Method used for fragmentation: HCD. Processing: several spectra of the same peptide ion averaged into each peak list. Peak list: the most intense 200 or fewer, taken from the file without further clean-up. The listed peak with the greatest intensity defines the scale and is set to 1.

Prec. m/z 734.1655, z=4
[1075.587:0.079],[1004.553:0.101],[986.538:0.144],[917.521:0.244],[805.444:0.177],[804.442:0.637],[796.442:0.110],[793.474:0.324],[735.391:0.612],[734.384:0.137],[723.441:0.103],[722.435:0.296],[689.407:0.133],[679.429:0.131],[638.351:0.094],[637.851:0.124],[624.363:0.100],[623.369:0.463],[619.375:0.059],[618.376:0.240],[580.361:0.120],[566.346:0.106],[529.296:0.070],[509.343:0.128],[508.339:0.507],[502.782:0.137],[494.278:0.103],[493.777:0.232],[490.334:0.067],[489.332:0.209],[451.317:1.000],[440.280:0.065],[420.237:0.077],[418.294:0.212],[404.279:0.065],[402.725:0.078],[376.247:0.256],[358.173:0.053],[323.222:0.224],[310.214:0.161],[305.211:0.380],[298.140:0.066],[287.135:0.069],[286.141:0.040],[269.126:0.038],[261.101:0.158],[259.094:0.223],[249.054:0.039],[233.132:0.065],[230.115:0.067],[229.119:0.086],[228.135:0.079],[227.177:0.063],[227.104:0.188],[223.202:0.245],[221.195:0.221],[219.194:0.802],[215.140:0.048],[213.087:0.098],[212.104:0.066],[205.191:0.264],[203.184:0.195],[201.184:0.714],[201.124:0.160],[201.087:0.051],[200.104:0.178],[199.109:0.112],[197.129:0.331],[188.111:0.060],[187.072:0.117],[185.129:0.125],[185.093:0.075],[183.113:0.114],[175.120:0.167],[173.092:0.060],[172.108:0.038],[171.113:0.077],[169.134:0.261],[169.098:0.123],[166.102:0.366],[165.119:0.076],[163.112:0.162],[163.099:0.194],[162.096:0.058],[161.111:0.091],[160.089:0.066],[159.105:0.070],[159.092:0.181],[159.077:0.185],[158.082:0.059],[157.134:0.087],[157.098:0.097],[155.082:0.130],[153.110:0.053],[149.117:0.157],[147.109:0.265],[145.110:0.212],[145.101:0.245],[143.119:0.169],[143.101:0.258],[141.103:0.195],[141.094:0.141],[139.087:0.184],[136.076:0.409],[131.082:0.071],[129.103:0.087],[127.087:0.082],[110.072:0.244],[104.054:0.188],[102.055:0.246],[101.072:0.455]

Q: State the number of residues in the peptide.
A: Its length is 24 residues.

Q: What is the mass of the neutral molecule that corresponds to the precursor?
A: Subtract 1.00728 from the m/z and multiply the result by 4: 2932.633 Da.

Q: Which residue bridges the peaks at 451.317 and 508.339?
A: For a gap of 57.022, the match is glycine (G), with residue mass 57.021.

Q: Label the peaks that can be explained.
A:
  101.072 imm. Q
  102.055 imm. E
  212.104 internal-GAT-H2O
  230.115 internal-GAT
  269.126 internal-SAQ-H2O
  286.141 internal-AVD
  287.135 internal-SAQ
  305.211 whole tag
  310.214 internal-PVL
  358.173 internal-SAQA
  376.247 b1+
  451.317 y1+
  489.332 b2+
  490.334 y2-H2O+
  508.339 y2+
  509.343 y2+ M+1
  618.376 b3+
  619.375 b3+ M+1
  623.369 y3+
  624.363 y3+ M+1
  689.407 b4+
  722.435 y4+
  723.441 y4+ M+1
  793.474 y5+
  804.442 b5+
  805.444 b5+ M+1
  917.521 b6+
  986.538 b7-H2O+
  1004.553 b7+
  1075.587 b8+

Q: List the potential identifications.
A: [+304.2054]-AIEADISAQASQGATPVLLAVDGK[+304.2054]
Assignment confidence: firm, 99%
Could also be: none close